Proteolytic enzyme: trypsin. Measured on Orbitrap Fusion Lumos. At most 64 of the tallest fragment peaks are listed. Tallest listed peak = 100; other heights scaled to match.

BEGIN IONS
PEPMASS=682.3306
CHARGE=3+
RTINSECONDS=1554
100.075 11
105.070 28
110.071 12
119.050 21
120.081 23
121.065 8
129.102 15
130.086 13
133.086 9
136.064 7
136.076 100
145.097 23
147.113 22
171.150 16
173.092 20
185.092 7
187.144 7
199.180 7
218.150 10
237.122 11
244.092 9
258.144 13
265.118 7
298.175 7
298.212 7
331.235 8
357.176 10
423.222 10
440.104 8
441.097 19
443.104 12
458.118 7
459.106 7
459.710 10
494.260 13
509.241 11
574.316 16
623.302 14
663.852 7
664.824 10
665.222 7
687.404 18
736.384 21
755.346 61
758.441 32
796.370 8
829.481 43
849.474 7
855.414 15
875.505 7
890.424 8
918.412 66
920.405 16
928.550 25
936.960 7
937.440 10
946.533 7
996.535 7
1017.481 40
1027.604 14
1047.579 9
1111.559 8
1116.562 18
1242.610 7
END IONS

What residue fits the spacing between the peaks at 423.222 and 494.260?
A difference of 71.038 is observed; it matches alanine (A), residue mass 71.037.

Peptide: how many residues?
A total of 17 residues.

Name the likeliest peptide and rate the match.
  ATYTQTHMDFIIEAFEK | 0.99

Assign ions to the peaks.
147.113 y1; 423.222 y3; 494.260 y4; 623.302 y5; 736.384 y6; 849.474 y7; 996.535 y8; 1111.559 y9; 1242.610 y10; 855.414 y14++; 936.960 y15++; 173.092 b2; 129.102 y1-H2O; 130.086 y1-NH3; 258.144 y2-H2O; 796.370 y13-NH3++; 145.097 a2; 110.071 imm. H; 120.081 imm. F; 136.076 imm. Y
Looks chimeric with: HFEVNAGYVVVAALNELAK (3+), giving 218.150 y2; 331.235 y3; 574.316 y5; 687.404 y6; 755.346 b7; 758.441 y7; 829.481 y8; 918.412 b8; 928.550 y9; 1017.481 b9